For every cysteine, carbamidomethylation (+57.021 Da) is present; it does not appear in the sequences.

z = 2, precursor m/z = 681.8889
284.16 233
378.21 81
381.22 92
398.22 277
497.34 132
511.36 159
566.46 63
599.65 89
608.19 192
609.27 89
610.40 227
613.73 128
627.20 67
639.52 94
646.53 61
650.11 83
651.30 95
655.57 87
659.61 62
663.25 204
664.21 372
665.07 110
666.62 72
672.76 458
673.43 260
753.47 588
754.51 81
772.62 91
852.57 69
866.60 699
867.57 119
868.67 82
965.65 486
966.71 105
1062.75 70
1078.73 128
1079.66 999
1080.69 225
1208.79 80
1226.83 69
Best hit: FK[Label:13C(6)15N(2)]NVINQINEK[Label:13C(6)15N(2)] 50%; or FK[Label:13C(6)15N(2)]NVINQLNEK[Label:13C(6)15N(2)] 50%
These differ only by I and L, which have the same mass.
Precursor neutral mass: 1361.763 Da
Fragment ions for the leading candidate: {"511.36": "y4", "639.52": "y5", "753.47": "y6", "866.60": "y7", "965.65": "y8", "1079.66": "y9", "497.34": "b4", "610.40": "b5", "852.57": "b7", "1208.79": "b10", "599.65": "y10-H2O++", "284.16": "y2 or b2", "381.22": "b3-NH3 or y3-NH3", "398.22": "y3 or b3", "672.76": "parent-H2O++", "754.51": "y6 iso1", "867.57": "y7 iso1", "966.71": "y8 iso1", "1080.69": "y9 iso1"}

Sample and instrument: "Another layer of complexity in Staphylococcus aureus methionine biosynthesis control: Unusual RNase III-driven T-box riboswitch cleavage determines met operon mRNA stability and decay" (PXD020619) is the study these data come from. Taxon: Staphylococcus aureus subsp. aureus str. Newman. The proteins had been digested by trypsin. Method used for fragmentation: CID. Fragment m/z values are accurate only to about 0.5.